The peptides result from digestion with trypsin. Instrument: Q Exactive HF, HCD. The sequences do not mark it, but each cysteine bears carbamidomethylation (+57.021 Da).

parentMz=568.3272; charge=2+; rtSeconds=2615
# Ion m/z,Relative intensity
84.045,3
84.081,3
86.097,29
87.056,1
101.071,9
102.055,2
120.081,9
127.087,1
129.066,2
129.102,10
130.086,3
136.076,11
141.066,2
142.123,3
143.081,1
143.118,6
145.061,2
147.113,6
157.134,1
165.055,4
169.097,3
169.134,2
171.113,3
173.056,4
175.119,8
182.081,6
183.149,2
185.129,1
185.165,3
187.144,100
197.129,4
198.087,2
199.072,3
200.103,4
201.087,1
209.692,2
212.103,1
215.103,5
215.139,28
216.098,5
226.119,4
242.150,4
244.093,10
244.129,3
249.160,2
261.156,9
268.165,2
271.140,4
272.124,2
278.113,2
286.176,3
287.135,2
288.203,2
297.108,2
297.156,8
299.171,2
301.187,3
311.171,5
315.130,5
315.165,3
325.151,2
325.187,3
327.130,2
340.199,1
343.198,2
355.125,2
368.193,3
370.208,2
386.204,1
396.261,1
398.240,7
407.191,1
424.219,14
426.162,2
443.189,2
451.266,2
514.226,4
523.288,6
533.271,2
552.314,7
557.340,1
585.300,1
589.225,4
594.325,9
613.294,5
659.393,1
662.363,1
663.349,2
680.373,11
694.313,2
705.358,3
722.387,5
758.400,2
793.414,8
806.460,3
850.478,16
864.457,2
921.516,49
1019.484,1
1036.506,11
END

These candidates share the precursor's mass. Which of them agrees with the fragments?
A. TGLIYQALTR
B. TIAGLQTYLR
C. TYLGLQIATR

B

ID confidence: 99%
Peak annotations:
- 84.045: Imm-Q-NH3
- 86.097: Imm-L/I
- 101.071: Imm-Q
- 129.066: int AG
- 136.076: Imm-Y
- 143.118: int GL-CO
- 157.134: int IA-CO
- 171.113: int GL
- 175.119: y1
- 185.129: int IA
- 187.144: a2
- 197.129: b2-H2O
- 215.139: b2
- 242.150: int LQ
- 268.165: b3-H2O
- 286.176: b3
- 288.203: y2
- 299.171: int GLQ
- 325.187: b4-H2O
- 343.198: b4
- 370.208: int AGLQ
- 451.266: y3
- 552.314: y4
- 662.363: y5-H2O
- 663.349: y5-NH3
- 680.373: y5
- 850.478: y7
- 921.516: y8